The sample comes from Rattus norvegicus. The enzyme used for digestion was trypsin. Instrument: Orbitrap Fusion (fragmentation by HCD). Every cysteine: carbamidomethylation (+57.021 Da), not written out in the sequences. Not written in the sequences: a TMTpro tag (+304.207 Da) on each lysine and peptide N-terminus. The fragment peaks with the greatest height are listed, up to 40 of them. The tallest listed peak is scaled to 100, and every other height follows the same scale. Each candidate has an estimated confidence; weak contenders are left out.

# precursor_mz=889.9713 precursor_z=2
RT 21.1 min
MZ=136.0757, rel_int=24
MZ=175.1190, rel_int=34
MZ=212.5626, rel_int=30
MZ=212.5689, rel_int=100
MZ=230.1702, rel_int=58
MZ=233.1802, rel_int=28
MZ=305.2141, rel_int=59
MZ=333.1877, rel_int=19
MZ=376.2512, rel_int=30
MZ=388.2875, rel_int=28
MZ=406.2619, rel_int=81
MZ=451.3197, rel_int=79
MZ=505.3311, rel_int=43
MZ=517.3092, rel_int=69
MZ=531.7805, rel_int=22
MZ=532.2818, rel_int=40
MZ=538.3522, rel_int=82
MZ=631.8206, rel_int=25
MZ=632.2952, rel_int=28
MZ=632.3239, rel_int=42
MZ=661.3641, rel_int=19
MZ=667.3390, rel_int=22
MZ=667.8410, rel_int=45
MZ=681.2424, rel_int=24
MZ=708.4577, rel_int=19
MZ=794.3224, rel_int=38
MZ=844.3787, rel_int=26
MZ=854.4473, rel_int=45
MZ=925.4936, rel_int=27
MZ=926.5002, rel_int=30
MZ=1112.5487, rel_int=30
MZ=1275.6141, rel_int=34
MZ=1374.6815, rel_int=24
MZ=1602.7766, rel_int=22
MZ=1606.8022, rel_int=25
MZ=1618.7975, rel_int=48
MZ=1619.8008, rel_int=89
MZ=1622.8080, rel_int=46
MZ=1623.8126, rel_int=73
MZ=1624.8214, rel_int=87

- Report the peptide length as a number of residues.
  14 residues long.

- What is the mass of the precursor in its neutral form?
  It comes to 1777.928 Da, via (m/z − 1.00728) × 2.

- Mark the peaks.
  y1 at 175.12, y3 at 333.19, y5 at 517.31, y8 at 854.45, b1 at 406.26, b2 at 505.33, b6 at 925.49, b7++ at 531.78, b9++ at 631.82, b10++ at 667.34, imm Y at 136.08, intact tag at 305.21, b6 isotope at 926.50

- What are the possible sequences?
  TVYAGEHAEAIASR
P(correct): 99%
Also possible: none

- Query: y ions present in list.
  y1, y3, y5 and y8.

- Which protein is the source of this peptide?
  Spectrin, beta, non-erythrocytic 4 (Sptbn4, A0A0G2K677), residues 1947 to 1960; number of other genes with the same peptide: 1.

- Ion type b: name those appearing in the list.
  b1, b2, b6, b7, b9 and b10.